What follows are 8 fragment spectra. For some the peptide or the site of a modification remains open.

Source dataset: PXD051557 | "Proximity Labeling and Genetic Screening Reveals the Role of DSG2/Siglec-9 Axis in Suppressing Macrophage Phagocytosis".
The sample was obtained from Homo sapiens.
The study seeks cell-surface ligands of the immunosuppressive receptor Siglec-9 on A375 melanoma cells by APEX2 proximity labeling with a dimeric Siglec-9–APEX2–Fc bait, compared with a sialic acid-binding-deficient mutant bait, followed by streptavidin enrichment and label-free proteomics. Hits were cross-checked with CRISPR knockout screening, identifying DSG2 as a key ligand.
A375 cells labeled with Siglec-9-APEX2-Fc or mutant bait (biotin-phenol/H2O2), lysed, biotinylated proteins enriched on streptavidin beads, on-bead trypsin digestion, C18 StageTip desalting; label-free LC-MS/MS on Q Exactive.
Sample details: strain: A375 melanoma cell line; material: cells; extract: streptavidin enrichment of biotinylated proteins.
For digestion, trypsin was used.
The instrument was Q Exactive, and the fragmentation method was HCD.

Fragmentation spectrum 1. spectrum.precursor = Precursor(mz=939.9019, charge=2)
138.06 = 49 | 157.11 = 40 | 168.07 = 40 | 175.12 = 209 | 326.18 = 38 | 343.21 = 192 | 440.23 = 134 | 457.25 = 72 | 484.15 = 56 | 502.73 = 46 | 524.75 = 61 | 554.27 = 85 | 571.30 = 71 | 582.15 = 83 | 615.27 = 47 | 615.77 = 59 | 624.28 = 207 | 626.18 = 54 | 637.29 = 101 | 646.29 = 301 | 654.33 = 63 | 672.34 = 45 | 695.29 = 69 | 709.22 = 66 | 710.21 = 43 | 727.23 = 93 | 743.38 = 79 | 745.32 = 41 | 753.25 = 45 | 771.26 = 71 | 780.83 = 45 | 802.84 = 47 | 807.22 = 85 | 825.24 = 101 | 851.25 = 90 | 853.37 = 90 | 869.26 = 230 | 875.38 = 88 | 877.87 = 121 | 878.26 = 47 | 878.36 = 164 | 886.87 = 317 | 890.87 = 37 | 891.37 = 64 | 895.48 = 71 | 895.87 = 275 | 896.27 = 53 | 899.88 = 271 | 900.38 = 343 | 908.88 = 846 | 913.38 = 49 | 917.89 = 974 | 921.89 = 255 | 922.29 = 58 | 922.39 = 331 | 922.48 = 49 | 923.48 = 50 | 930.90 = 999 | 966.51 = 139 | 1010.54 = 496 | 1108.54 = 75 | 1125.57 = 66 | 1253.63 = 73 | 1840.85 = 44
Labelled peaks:
y1 +R	175.12
y3 +PA	343.21
y4 +N	457.25
y5 +N	571.30
y6 +T	672.34
y7 +A	743.38
y10 +APV	1010.54
y11 +D	1125.57
y12 +Q	1253.63
b6	626.18
b8 +QD	869.26
y1-H2O	157.11
y3-NH3	326.18
y4-NH3	440.23
y5-NH3	554.27
y6-H2O	654.33
y9-NH3	922.48
y11-NH3	1108.54
b8-H2O	851.25
b9-H2O	922.29
parent-H2O++	930.90
y9-NH3 isotope	923.48
Proposed peptide: EGANTDQDAPVATNNPAR with a calcium ion in place of two protons (+37.947 Da); the site is not settled, strong, 90%

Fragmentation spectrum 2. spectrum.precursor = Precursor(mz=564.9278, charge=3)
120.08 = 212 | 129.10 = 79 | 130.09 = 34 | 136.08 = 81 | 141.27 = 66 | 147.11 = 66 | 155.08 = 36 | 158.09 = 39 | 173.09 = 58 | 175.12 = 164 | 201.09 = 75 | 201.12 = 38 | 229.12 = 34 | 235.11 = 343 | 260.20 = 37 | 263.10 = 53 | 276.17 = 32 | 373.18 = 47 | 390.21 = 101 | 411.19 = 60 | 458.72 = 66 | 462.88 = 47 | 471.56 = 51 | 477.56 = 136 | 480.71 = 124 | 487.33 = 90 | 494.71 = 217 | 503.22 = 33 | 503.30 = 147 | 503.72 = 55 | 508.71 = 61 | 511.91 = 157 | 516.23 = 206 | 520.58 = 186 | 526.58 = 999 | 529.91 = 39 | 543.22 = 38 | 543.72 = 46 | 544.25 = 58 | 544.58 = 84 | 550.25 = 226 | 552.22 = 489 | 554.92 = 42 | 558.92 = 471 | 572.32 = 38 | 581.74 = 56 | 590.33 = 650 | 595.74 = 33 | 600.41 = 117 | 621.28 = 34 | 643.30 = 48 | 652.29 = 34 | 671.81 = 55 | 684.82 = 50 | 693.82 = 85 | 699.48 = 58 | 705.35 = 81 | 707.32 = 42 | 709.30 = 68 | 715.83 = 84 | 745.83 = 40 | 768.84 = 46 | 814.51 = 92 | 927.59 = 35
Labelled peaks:
y1 +R	175.12
y2 +T	276.17
y3 +N	390.21
y4 +L	503.30
y5 +S	590.33
y13++	715.83
y13+++	477.56
y14+++ +F	526.58
b2 +DF	263.10
y1-NH3	158.09
y3-NH3	373.18
y5-H2O	572.32
y11-NH3++	621.28
y13-NH3++	707.32
a2	235.11
parent-H2O+++	558.92
imm F	120.08
Proposed peptide: DFTATFGPLDSLNTR with a potassium ion in place of a proton (+37.956 Da) (unlocalised), weak, 40%

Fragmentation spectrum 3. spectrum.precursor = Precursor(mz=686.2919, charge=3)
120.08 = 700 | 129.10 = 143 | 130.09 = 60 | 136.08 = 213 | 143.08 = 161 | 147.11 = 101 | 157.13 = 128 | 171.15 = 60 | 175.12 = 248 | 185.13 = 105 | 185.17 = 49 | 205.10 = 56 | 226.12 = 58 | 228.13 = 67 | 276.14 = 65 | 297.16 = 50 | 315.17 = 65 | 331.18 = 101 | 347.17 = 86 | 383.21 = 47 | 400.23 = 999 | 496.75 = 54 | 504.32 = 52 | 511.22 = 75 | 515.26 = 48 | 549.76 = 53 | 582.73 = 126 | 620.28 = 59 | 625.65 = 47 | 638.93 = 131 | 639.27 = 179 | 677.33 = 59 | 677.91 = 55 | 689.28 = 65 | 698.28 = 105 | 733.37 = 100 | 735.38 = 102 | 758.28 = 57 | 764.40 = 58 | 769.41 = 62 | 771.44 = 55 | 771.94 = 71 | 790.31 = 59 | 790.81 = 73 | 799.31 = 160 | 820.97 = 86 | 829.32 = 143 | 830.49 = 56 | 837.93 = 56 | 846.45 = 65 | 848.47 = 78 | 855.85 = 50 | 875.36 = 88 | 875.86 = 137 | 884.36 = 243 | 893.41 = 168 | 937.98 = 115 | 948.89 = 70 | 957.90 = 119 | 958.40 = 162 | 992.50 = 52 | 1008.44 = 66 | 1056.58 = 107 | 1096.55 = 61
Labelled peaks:
y1 +R	175.12
y3 +PQ	400.23
y4 +D	515.26
y8	893.41
y12++	698.28
y14++ +SD	799.31
y15++ +I	855.85
y16++ +G	884.36
y17++ +F	957.90
y17+++	638.93
b2 +AA	143.08
b4 +FG	347.17
y3-NH3	383.21
y12-H2O++	689.28
y14-H2O++	790.31
y16-H2O++	875.36
y16-NH3++	875.86
y17-H2O++	948.89
int(FG)	205.10
int(PQ)	226.12
int(AFG)	276.14
imm F	120.08
imm Y	136.08
y17+++ isotope	639.27
y14-H2O++ isotope	790.81
y17++ isotope	958.40
Proposed peptide: AAFGISDSYVDGSSFDPQR with a calcium ion in place of two protons (+37.947 Da); the site is not settled, strong, 90%

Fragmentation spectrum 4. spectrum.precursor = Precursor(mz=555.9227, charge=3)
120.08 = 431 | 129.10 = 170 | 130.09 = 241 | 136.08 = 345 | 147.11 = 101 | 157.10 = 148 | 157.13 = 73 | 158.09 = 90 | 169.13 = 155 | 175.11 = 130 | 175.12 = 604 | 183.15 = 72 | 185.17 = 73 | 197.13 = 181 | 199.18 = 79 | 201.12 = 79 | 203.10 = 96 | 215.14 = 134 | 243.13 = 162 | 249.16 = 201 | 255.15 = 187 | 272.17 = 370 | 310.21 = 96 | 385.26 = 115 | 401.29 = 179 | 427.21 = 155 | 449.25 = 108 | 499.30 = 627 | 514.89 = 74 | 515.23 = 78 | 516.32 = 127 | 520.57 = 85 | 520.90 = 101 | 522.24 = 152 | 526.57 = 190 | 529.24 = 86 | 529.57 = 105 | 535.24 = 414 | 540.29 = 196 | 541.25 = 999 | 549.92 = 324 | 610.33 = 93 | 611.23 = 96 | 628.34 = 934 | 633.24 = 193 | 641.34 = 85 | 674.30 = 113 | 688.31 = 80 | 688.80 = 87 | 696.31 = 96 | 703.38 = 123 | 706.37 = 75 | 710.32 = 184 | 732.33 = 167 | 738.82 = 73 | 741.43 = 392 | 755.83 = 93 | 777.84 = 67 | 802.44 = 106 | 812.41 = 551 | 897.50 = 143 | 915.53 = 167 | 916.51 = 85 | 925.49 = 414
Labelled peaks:
y1 +R	175.12
y3 +LL	401.29
y4 +D	516.32
y12++	732.33
y13+++ +T	522.24
b2 +TT	203.10
y1-NH3	158.09
a2	175.11
parent-H2O+++	549.92
imm F	120.08
Proposed peptide: TTMVTSFTNEDLLR and a calcium ion in place of two protons (+37.947 Da), position not fixed by the fragments, weak, 40%

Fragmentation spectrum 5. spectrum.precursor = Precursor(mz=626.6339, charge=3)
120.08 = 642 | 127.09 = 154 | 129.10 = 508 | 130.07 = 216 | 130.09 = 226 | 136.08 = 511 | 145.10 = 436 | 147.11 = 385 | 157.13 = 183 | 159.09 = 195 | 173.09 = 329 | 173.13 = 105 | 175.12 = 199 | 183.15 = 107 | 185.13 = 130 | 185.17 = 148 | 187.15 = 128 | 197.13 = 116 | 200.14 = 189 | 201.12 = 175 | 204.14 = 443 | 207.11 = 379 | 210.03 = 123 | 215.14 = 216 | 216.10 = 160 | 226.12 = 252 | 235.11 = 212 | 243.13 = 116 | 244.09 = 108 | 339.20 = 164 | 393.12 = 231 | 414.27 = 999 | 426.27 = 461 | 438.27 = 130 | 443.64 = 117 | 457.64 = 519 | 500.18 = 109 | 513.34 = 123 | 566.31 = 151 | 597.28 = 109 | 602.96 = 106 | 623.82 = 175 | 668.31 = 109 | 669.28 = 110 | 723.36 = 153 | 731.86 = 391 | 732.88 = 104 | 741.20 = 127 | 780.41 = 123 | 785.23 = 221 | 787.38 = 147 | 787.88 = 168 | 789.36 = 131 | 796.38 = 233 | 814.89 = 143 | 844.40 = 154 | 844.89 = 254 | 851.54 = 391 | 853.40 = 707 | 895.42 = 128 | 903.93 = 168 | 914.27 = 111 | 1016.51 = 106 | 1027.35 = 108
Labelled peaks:
y1 +K	147.11
y2 +G	204.14
y4 +PI	414.27
y5 +V	513.34
y8 +PQL	851.54
y8++	426.27
y11++ +D[Cation:Ca]EI	623.82
y13++ +SE	731.86
y14++ +E	796.38
y15++ +N	853.40
y16++ +T	903.93
y16+++	602.96
b2 +AT	173.09
b7	785.23
b8 +E	914.27
b9 +I	1027.35
y1-H2O	129.10
y1-NH3	130.09
y14-H2O++	787.38
y15-H2O++	844.40
y15-NH3++	844.89
y16-NH3++	895.42
a2	145.10
int(VP)	197.13
int(EI-CO)	215.14
int(TN)	216.10
int(PQ)	226.12
int(EI)	243.13
int(NE)	244.09
int(IPQ)	339.20
int(PQLV)	438.27
y14-H2O++ isotope	787.88
Proposed peptide: ATNESEDEIPQLVPIGK, carrying a calcium ion in place of two protons (+37.947 Da) at an undetermined site, strong, 90%

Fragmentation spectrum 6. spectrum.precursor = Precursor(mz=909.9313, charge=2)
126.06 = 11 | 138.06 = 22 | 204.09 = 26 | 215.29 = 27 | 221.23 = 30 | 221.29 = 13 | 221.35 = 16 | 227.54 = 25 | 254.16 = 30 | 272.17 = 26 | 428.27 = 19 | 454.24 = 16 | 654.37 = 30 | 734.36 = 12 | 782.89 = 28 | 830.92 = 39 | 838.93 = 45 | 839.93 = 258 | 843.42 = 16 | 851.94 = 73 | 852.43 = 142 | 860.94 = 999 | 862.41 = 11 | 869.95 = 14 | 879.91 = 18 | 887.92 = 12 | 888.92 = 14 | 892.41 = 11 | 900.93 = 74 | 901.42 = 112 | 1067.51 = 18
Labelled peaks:
y2 +PR	272.17
y3 +R	428.27
y5 +PE	654.37
b2 +RP	254.16
b4 +AE	454.24
y14-H3PO4++	734.36
y15-H3PO4++	782.89
b11-H3PO4	1067.51
parent-H3PO4++	860.94
parent-H2O++	900.93
parent-NH3++	901.42
Proposed peptide: RPAEATSSPTS[Phospho]PERPR, weak, 40%; or RPAEATSS[Phospho]PTSPERPR, very weak, 30%; or RPAEATS[Phospho]SPTSPERPR, very weak, 10%
The site of the modification is ambiguous.

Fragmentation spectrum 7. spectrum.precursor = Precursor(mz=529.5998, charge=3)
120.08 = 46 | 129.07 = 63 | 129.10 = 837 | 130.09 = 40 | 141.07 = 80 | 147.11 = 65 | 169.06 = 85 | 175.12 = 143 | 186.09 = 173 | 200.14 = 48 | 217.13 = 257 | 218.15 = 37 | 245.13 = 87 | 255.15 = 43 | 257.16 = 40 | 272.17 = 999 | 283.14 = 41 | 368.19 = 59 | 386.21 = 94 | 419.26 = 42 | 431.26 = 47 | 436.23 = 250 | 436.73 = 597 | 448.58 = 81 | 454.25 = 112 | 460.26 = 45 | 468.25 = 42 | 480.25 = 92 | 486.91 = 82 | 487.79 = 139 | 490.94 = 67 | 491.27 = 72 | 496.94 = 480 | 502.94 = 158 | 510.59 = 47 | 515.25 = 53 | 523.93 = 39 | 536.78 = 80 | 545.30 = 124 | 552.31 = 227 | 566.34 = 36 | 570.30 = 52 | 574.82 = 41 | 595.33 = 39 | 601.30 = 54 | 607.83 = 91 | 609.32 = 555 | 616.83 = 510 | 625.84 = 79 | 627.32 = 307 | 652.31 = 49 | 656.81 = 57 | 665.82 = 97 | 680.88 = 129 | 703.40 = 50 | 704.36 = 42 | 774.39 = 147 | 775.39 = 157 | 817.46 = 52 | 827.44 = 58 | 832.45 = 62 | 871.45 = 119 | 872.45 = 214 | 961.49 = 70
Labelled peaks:
y1 +R	175.12
y2 +P	272.17
y8++	468.25
y9++ +H	536.78
y10++ +E	601.30
y11++ +E	665.82
y12+++ +K	486.91
y13+++ +A	510.59
b2 +GA	129.07
b3 +K	257.16
b4 +E	386.21
b5 +E	515.25
b6 +H	652.31
b11++	574.82
y2-NH3	255.15
y8-H3PO4++	419.26
y9-H3PO4++	487.79
y10-H3PO4++	552.31
y11-H3PO4++	616.83
y11-H2O++	656.81
y12-H3PO4++	680.88
b4-H2O	368.19
b12-H3PO4++	609.32
parent-H3PO4+++	496.94
parent-NH3+++	523.93
int(AK)	200.14
Proposed peptide: GAKEEHGGLIRS[Phospho]PR, very strong, 98%

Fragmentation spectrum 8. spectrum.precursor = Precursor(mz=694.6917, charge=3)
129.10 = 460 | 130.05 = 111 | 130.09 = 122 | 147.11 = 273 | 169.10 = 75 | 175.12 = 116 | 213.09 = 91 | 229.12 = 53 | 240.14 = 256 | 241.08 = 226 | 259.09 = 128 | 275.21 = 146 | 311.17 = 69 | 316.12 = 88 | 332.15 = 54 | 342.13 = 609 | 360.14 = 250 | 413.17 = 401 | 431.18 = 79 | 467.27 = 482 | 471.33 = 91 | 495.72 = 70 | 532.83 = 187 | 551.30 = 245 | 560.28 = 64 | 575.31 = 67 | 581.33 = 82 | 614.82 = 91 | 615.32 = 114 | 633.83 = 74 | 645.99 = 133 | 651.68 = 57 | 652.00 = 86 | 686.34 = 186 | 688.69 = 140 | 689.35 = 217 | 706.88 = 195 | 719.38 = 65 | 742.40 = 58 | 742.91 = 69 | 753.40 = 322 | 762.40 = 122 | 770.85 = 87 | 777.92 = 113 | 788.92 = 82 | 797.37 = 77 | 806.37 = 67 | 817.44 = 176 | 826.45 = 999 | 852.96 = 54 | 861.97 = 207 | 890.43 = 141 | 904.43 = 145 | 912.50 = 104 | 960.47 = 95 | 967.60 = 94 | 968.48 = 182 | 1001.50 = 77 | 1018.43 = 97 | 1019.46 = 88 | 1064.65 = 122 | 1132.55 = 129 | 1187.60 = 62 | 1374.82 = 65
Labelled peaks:
y1 +K	147.11
y2 +K	275.21
y4 +PV	471.33
y9	967.60
y10 +P	1064.65
y10++	532.83
y14	1374.82
b11	1018.43
b16++	770.85
b17++ +A	806.37
b19++ +PV	904.43
b20++ +K	968.48
y1-H2O	129.10
y1-NH3	130.09
b17-H2O++	797.37
parent-H2O+++	688.69
Proposed peptide: S[Phospho]ETAPAAPAAAPPAEKAPVKK, weak, 55%